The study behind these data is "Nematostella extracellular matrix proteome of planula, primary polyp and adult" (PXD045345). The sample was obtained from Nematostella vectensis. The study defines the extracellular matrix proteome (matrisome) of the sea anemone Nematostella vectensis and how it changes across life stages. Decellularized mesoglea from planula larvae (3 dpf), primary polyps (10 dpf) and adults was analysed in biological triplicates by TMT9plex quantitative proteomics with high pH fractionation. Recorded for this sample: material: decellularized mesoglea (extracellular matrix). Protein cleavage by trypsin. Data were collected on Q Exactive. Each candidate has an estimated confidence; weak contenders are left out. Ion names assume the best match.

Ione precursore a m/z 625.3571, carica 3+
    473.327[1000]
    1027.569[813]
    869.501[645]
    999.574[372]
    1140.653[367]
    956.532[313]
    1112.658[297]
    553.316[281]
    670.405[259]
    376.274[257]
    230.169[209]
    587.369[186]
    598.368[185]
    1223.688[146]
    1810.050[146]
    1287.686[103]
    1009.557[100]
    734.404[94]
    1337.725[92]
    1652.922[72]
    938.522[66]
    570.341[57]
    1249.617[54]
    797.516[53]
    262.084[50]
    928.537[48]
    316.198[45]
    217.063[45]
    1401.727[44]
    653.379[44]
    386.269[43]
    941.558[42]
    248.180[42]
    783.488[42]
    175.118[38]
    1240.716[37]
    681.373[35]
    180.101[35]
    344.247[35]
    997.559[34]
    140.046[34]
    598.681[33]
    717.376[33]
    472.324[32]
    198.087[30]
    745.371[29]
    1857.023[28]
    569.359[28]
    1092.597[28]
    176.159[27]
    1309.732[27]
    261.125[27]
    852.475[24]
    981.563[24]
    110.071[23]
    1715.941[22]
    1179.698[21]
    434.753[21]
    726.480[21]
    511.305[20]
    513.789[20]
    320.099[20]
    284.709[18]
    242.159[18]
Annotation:
376.274  y1+ +K[TMT6plex]
473.327  y2+ +P
587.369  y3+ +N
734.404  y4+ +M[Oxidation]
386.269  b1+ +[TMT6plex]-R
869.501  b6+
956.532  b7+ +S
1027.569  b8+ +A
1140.653  b9+ +I
1287.686  b10+ +M[Oxidation]
1401.727  b11+ +N
569.359  y3-H2O+
570.341  y3-NH3+
670.405  y4-CH4SO+
717.376  y4-NH3+
783.488  y5-CH4SO+
941.558  y7-CH4SO+
852.475  b6-NH3+
938.522  b7-H2O+
1009.557  b8-H2O+
1223.688  b10-CH4SO+
1337.725  b11-CH4SO+
928.537  a7+
999.574  a8+
1112.658  a9+
261.125  int IM[Oxidation]
262.084  int M[Oxidation]N
230.169  intact tag
Top hit: [TMT6plex]-RPISADSAIM[Oxidation]NPK[TMT6plex]
Probability correct: 0.99
Theoretical neutral mass: 1873.0497 Da | Mass error: -0.1 ppm | Bonds covered: 8 of 12 | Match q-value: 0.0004 | Protein match: Clathrin heavy chain (NEMVEDRAFT_v1g163153, A7RVC0) | Organism: Nematostella vectensis